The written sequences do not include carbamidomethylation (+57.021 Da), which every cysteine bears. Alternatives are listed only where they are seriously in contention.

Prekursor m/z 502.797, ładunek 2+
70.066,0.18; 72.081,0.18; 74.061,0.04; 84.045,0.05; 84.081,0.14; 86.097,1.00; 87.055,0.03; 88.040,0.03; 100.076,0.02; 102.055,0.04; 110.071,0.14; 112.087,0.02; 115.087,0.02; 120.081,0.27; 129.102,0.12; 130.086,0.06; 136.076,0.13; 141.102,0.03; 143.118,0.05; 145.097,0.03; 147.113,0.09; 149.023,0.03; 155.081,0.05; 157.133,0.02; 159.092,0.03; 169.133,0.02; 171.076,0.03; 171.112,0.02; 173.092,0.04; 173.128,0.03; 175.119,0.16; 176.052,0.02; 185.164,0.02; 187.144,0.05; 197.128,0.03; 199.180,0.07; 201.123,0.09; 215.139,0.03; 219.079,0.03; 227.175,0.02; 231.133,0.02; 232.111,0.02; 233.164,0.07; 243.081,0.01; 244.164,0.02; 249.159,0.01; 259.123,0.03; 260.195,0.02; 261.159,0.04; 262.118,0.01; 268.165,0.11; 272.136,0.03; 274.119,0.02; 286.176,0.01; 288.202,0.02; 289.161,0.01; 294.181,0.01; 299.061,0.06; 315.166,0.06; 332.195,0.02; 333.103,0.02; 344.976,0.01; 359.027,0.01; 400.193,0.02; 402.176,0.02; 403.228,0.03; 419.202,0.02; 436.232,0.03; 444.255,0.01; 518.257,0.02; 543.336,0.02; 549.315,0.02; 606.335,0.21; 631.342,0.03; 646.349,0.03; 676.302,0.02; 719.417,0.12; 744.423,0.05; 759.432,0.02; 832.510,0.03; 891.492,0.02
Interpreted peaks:
y1	175.12
y2	289.16
y3	436.23
y4	549.32
y5	606.34
y6	719.42
y7	832.51
b2	173.09
b3	286.18
y2-NH3	272.14
y3-NH3	419.20
b2-H2O	155.08
b3-H2O	268.17
a2	145.10
int. LG-CO	143.12
int. LG	171.11
int. TL-CO	187.14
int. TL-H2O	197.13
int. LL-CO	199.18
int. TL	215.14
int. LL	227.18
int. IF-CO	233.16
int. IF	261.16
int. FN	262.12
immonium T	74.06
immonium L/I	86.10
immonium N	87.06
immonium R-NH3	112.09
immonium F	120.08
Hits:
- ATLLGIFNR (confidence 99%)
Mods: none
Molecular formula: C46H77N13O12
Monoisotopic mass: 1003.5815 Da
Protein: Apoptosis inhibitor, putative (G4LV39)

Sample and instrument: The sample was prepared from Schistosoma mansoni. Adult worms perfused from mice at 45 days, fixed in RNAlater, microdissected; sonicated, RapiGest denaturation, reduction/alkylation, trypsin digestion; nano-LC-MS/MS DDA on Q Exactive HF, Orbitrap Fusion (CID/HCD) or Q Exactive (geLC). Protein digestion was performed with trypsin.